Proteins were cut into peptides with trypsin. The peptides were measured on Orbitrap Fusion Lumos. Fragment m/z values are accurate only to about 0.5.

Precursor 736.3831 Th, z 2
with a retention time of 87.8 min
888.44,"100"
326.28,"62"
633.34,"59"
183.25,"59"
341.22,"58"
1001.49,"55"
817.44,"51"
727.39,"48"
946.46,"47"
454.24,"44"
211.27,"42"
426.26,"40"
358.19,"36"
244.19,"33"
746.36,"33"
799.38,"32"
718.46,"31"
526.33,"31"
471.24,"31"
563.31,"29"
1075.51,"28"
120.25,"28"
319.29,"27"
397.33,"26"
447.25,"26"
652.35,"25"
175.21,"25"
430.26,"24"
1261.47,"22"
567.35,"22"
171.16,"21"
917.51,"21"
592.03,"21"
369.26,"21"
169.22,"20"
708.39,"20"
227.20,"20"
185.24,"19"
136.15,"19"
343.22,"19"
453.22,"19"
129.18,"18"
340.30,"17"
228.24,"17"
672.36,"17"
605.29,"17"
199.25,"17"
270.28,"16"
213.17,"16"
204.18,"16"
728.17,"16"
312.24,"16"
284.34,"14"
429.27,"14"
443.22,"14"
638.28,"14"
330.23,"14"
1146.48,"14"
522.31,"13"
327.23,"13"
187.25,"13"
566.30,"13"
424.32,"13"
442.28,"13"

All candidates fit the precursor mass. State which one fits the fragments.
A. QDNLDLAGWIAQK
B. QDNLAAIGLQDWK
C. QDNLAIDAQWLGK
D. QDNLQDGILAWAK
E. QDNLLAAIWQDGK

Choice E (QDNLLAAIWQDGK). Match counts for b and y ions: 5 for A, 7 for B, 7 for C, 5 for D and 12 for E.

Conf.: 99%
Identified fragments: y8+ (888.44) | y5+ (633.34) | b3-NH3+ (341.22) | y9+ (1001.49) | y7+ (817.44) | p-H2O++ (727.39) | b4-NH3+ (454.24) | b3+ (358.19) | b2+ (244.19) | y6+ (746.36) | b4+ (471.24) | y3+ (319.29) | y4+ (447.25) | y4-NH3+ (430.26) | b5-NH3+ (567.35) | b7-H2O+ (708.39) | b4-H2O+ (453.22) | y1-H2O+ (129.18) | y12++ (672.36) | y2+ (204.18) | y4-H2O+ (429.27) | a4+ (443.22) | b6-NH3+ (638.28) | a3+ (330.23) | b5-H2O+ (566.30)